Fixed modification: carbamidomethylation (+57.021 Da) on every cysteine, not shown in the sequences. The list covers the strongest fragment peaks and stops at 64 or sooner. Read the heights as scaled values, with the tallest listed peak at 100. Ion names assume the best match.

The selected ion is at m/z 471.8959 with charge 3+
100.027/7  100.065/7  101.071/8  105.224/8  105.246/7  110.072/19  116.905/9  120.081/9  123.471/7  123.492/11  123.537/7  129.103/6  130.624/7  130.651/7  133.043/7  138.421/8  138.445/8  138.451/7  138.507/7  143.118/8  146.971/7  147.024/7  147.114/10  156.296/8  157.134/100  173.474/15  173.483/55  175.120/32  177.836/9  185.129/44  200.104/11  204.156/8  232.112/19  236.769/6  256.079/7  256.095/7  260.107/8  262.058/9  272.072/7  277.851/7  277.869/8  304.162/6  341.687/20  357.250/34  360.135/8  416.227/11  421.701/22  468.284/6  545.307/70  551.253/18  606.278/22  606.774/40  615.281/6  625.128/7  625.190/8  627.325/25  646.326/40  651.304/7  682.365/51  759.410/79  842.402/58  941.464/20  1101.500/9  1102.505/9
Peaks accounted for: y(1)+ +R = 175.120, y(2)+ +E = 304.162, y(5)+ +GAL = 545.307, y(6)+ +H = 682.365, y(6)++ = 341.687, y(7)+ +C = 842.402, y(7)++ = 421.701, y(8)+ +V = 941.464, y(9)+ +C = 1101.500, y(9)++ = 551.253, y(10)++ +Q = 615.281, b(2)+ +LA = 185.129, y(10)-H2O++ = 606.278, y(10)-NH3++ = 606.774, a(2)+ = 157.134, internal AQ = 200.104, internal CV-CO = 232.112, internal CV = 260.107, internal AQC = 360.135, immonium Q = 101.071, immonium H = 110.072, immonium C(cam) = 133.043, y(9)+ M+1 = 1102.505
Call: LAQCVCHGALER
ID confidence: confident, 99%
Explained intensity: 54%; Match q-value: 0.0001; Protein match: succinate dehydrogenase (fdrA, Q726C9); Protein positions: 531-542; Taxon: Nitratidesulfovibrio vulgaris; Measured neutral mass: 1412.666 Da

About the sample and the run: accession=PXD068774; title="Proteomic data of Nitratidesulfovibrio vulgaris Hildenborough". The sample originates from Nitratidesulfovibrio vulgaris str. Hildenborough. Sample details: strain: Hildenborough DSM 644; material: whole cell pellet; treatment: no sulfamethoxazole; dose: 0 µM; medium: hydrogen, acetate, sulfate; time: day 31, late stationary phase; extract: tryptic digest of crude extract. Digestion was done with trypsin. Mass spectrometer: Orbitrap Fusion. Fragmentation method: HCD.